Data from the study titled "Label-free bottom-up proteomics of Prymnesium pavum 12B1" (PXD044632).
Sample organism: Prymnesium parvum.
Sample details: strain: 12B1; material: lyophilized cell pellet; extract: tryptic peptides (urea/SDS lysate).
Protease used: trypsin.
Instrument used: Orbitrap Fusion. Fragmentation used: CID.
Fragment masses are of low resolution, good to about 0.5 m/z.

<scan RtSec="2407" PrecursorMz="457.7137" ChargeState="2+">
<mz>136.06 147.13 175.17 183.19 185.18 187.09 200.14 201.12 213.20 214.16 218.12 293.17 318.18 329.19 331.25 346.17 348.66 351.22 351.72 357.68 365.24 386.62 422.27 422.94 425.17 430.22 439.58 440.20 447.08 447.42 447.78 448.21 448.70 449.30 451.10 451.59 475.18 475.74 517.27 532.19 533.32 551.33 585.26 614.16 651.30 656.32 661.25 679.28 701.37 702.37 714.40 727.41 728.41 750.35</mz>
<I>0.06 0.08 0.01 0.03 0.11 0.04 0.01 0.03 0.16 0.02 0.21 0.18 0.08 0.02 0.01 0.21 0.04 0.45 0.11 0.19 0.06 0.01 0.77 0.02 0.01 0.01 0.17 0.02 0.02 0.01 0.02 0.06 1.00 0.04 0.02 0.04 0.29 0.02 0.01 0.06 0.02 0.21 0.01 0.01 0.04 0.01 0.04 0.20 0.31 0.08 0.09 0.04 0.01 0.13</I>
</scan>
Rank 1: EAYEGFAK (confidence 99%)
PTMs: none
Formula: C42H59N9O14
Calculated monoisotopic mass: 913.4181 Da
Error: -5.8 ppm
Explained intensity: 61%
Bonds covered: 6 of 7
Fragment annotation: precursor-H2O²⁺ = 448.70, y4 = 422.27, b4-H2O = 475.18, y5 = 551.33, b3-H2O = 346.17, y2 = 218.12, b6-H2O = 679.28, y6²⁺ = 357.68, b7-H2O = 750.35, y6 = 714.40, y1 = 147.13, immonium Y = 136.06, b5-H2O = 532.19, y3 = 365.24, y6-H2O²⁺ = 348.66, b2-H2O = 183.19